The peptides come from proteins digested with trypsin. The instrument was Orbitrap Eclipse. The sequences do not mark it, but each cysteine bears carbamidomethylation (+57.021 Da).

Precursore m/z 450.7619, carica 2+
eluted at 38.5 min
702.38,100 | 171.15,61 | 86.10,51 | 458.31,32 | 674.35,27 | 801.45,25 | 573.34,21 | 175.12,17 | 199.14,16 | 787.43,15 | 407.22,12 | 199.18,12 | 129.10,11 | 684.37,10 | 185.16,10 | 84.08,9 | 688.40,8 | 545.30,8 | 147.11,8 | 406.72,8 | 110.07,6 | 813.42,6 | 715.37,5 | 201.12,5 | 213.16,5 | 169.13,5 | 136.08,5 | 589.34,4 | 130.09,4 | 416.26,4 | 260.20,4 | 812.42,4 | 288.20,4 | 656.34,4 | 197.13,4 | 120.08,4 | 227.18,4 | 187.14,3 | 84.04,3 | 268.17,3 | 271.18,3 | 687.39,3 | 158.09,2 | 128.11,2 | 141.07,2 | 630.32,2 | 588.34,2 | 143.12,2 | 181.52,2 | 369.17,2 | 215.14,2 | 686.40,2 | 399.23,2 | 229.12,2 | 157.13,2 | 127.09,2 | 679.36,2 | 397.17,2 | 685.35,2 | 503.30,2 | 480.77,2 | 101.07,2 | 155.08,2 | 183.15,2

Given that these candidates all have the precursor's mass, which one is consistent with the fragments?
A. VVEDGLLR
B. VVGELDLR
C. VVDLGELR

Which one? A, VVEDGLLR. The b and y ion matches total 7 for A, 5 for B and 5 for C.

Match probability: 99%
Fragment ions: 84.04 is imm(E-18); 86.10 is imm(L/I); 158.09 is y_1-17; 171.15 is a_2; 175.12 is y_1; 199.14 is b_2; 199.18 is LL-28 internal; 201.12 is VE-28 internal; 227.18 is LL internal; 229.12 is VE internal; 271.18 is y_2-17; 288.20 is y_2; 458.31 is y_4; 573.34 is y_5; 684.37 is y_6-18; 685.35 is y_6-17; 702.38 is y_6; 801.45 is y_7